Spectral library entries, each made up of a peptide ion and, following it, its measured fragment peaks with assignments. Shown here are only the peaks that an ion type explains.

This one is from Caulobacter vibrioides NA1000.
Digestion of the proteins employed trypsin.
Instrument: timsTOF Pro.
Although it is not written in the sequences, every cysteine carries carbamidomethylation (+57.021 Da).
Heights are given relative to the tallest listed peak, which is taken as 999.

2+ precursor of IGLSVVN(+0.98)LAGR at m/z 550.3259
232.141,36 [y2]
300.190,32 [int(LSV)]
353.217,41 [b4-H2O]
371.229,37 [b4]
399.262,42 [int(LSVV)]
416.266,281 [y4]
465.276,57 [y9++]
531.289,657 [y5]
630.355,790 [y6]
729.423,999 [y7]
816.455,736 [y8]
929.530,116 [y9]
How sure: high